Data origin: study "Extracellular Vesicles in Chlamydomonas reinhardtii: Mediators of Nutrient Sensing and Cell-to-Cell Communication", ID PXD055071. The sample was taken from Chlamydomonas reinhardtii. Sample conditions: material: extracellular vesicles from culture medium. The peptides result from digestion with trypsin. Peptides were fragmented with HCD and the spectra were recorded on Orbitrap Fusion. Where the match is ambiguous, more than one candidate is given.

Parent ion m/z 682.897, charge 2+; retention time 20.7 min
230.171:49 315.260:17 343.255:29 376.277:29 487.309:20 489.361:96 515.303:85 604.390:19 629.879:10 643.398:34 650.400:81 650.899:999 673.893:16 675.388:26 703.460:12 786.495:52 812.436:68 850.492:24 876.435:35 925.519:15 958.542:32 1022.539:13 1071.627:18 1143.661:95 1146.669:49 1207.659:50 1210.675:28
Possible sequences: {"[+229.1629]-LGDM[+15.9949]VDIK[+229.1629]": "confident"}
Theoretical neutral mass: 1363.7787 Da
Intensity explained: 80%
Backbone bonds with an ion: 6 of 7
From protein: Ribosomal protein L21 (CHLRE_06g278135v5, A0A2K3DNY1)
Residues: 36-43
Organism: Chlamydomonas reinhardtii
Measured neutral mass: 1363.779 Da
Peak labels: 376.277 [y1]; 489.361 [y2]; 604.390 [y3]; 703.460 [y4]; 850.492 [y5]; 1022.539 [y7]; 343.255 [b1]; 515.303 [b3]; 876.435 [b6]; 786.495 [y5-CH4SO]; 958.542 [y7-CH4SO]; 812.436 [b6-CH4SO]; 925.519 [b7-CH4SO]; 315.260 [a1]; 487.309 [a3]; 650.899 [p-CH4SO++]; 673.893 [p-H2O++]; 230.171 [whole tag]